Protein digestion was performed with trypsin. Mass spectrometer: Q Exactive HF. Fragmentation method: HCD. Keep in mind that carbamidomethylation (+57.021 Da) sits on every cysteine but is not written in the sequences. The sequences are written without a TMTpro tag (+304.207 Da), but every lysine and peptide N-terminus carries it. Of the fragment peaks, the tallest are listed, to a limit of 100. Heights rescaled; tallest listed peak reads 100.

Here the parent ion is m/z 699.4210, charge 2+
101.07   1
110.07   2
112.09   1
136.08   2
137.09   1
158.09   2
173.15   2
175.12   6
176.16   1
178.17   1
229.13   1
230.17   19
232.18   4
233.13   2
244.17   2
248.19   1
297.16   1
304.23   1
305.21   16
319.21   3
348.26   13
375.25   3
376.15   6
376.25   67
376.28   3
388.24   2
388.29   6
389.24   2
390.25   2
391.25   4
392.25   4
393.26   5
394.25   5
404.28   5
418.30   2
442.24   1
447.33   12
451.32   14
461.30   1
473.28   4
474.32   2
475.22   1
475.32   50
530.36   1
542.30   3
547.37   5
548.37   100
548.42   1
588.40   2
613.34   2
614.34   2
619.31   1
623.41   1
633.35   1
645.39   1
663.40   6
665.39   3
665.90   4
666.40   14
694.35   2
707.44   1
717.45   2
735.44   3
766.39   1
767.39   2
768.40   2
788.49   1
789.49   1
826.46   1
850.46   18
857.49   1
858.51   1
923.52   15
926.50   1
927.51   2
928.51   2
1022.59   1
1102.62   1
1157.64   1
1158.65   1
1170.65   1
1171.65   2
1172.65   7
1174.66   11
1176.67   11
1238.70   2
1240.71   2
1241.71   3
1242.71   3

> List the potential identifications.
  AVPYDPK - 99%

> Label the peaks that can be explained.
imm(Y) 136.08
tag ion 305.21
a1 348.26
internal-PYD 376.15
b1 376.25
a2 447.33
y1 451.32
internal-VPYD 475.22
b2 475.32
y2-H2O 530.36
y2 548.37
y3-H2O 645.39
y3 663.40
a4 707.44
b4 735.44
y4 826.46
b5 850.46
y5 923.52
y6 1022.59

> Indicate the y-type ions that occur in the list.
y1, y2, y3, y4, y5 and y6.

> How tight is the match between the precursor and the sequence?
theoretical_mz=699.4178; error=+4.5 ppm.